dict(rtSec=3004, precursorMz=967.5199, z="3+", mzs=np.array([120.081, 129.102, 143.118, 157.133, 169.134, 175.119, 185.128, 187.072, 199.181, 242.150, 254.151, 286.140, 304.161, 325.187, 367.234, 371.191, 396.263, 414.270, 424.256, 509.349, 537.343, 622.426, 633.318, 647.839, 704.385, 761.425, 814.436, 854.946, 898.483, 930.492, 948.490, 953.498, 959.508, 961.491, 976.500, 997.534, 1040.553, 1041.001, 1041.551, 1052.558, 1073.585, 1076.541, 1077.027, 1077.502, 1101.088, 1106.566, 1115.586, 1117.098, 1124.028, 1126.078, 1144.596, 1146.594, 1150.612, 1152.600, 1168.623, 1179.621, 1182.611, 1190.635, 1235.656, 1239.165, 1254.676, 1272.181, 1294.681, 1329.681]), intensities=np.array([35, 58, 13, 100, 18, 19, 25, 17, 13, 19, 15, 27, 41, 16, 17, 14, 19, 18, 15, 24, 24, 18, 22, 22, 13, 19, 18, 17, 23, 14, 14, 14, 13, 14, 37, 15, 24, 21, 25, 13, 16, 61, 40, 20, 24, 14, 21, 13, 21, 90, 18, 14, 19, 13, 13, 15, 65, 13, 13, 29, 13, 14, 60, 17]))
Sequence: GLGPVLIVAEGWSVDLPAEVHKTLDER [99%]
Formula: C131H210N34O40 | Error: -2.2 ppm | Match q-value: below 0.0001 | Protein: L-fucose isomerase (fucI, B2UN39) | Protein positions: 467-493
Peak assignments: 143.118 a2 | 175.119 y1 | 187.072 EG internal | 254.151 GPV internal | 304.161 y2 | 325.187 b4 | 367.234 LGPV internal | 396.263 a5 | 424.256 b5 | 509.349 a6 | 537.343 b6 | 633.318 y5 | 647.839 y11++ | 704.385 y12++ | 761.425 y6 | 854.946 y15++ | 898.483 y7 | 976.500 y17++ | 997.534 y8 | 1041.001 y18++ | 1076.541 y19++ | 1126.078 y20++ | 1179.621 y10-H2O | 1182.611 y21++ | 1239.165 y22++ | 1294.681 y11

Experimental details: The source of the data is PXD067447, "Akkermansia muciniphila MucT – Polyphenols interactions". Sample species: Akkermansia muciniphila ATCC BAA-835. The sample: strain: MucT (ATCC BAA-835); material: cells; medium: basal medium; treatment: vehicle control; time: 21 h. Proteins were cut into peptides with trypsin. Instrument and fragmentation method: Orbitrap Exploris 480, HCD.